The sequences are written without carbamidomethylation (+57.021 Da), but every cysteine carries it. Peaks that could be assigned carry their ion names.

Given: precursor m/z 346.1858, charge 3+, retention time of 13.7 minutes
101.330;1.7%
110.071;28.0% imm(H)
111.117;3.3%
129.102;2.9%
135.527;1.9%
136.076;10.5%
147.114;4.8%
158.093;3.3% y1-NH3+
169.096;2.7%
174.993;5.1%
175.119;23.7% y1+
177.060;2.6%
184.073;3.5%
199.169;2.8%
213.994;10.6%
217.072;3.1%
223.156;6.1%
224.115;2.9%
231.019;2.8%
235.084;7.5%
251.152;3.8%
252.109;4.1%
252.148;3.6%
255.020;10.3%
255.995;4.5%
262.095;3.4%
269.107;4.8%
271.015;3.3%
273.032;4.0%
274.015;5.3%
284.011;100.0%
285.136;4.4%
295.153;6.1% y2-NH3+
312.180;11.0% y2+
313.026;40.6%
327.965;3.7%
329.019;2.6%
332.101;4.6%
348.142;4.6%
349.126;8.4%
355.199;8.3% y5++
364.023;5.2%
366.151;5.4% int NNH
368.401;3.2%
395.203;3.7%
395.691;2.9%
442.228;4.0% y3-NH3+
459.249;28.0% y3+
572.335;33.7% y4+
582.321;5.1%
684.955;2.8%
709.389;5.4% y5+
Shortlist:
1) VNNHLFHR 0.99
Mods: none | Formula: C46H69N17O11 | Theoretical neutral mass: 1035.5362 Da | Mass error: -0.7 ppm | Share of listed intensity explained: 33% | Backbone bonds with an ion: 5 of 7 | Taxon: Homo sapiens | Precursor neutral mass: 1035.536 Da

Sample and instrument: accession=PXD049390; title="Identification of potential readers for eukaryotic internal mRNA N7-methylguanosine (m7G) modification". In terms of species, the sample is from Homo sapiens. Sample conditions: strain: HepG2; material: cell lysate; extract: biotinylated RNA probe streptavidin pull-down; fraction: gel band 05. Proteins were subjected to digestion with trypsin. The mass spectrometer used for acquisition was Orbitrap Fusion Lumos.